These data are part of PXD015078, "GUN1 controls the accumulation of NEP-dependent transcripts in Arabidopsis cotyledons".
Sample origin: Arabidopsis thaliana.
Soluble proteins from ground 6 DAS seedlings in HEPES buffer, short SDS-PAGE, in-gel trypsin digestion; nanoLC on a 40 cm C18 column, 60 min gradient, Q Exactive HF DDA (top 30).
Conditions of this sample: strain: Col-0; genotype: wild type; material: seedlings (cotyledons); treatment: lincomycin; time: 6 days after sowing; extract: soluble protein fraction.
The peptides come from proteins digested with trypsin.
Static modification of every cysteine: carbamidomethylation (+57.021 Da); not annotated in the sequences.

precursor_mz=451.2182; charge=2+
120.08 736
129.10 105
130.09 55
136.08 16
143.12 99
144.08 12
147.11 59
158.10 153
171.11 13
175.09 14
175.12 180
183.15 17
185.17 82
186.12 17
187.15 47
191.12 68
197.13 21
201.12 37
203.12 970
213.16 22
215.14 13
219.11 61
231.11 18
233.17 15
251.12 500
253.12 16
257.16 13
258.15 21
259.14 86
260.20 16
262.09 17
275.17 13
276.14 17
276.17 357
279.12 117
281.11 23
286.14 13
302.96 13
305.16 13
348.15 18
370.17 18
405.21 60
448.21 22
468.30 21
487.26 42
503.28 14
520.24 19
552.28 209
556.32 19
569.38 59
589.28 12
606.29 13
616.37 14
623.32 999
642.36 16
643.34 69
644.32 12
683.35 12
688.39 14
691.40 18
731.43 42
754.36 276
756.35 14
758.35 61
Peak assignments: {"y1 +R": 175.12, "y2 +T": 276.17, "y3 +E": 405.21, "y4 +F": 552.28, "y5 +A": 623.32, "y6 +M": 754.36, "b2 +FM": 279.12, "y2-NH3": 259.14, "y5-NH3": 606.29, "a2": 251.12, "AF-CO internal": 191.12, "AF internal": 219.11, "AFE internal": 348.15, "F immonium": 120.08}
Proposed peptide: FMAFETR [0.99]
Modifications: none
Mass error: +6.1 ppm
Share of listed intensity explained: 60%
Bonds covered: 6 of 6
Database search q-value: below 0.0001
Observed mass: 900.422 Da
Stretches of unproven order: none